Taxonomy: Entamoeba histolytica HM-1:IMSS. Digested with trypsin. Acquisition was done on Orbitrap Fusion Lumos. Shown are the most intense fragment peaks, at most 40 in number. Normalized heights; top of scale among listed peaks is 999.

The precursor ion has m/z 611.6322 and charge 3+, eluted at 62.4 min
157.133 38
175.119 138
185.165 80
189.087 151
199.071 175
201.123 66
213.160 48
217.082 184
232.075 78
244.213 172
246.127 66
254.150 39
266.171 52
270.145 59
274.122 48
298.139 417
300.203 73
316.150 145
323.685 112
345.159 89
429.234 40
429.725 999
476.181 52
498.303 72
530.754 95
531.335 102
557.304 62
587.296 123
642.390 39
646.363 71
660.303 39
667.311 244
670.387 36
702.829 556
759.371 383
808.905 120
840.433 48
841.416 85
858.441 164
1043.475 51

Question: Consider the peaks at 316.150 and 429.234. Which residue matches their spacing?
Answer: Difference 113.084, in line with leucine or isoleucine (L/I) (residue mass 113.084).

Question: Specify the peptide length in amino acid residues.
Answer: Residue count: 16.

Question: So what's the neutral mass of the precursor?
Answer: M = (m/z − 1.00728) × 3 = 1831.875 Da.

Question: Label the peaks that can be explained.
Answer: 175.119 -> y1 +R | 531.335 -> y4 +SLR | 266.171 -> y4(2+) | 646.363 -> y5 +D | 323.685 -> y5(2+) | 858.441 -> y7 +PD | 429.725 -> y7(2+) | 530.754 -> y9(2+) +SD | 587.296 -> y10(2+) +L | 667.311 -> y11(2+) +C[Carbamidomethyl] | 702.829 -> y12(2+) +A | 759.371 -> y13(2+) +L | 808.905 -> y14(2+) +V | 217.082 -> b2 +DT | 316.150 -> b3 +V | 429.234 -> b4 +L | 660.303 -> b6 +AC[Carbamidomethyl] | 840.433 -> y7-H2O | 841.416 -> y7-NH3 | 1043.475 -> y9-NH3 | 199.071 -> b2-H2O | 298.139 -> b3-H2O | 189.087 -> a2 | 185.165 -> int(VL-CO) | 201.123 -> int(TV) | 213.160 -> int(VL) | 232.075 -> int(AC[Carbamidomethyl]) | 246.127 -> int(C[Carbamidomethyl]L-CO) | 274.122 -> int(C[Carbamidomethyl]L) | 345.159 -> int(LAC[Carbamidomethyl]) | 476.181 -> int(C[Carbamidomethyl]LSD)

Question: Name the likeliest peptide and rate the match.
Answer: DTVLAC[Carbamidomethyl]LSDPDDSLRR 0.99

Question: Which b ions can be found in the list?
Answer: b2, b3, b4 and b6.

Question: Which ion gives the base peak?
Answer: The peak at m/z 429.725 is the ion y7(2+), which here means the last 7 residues (PDDSLRR), charge 2+.

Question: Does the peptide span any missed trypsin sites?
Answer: The enzyme failed to cut after R15, giving a count of 1.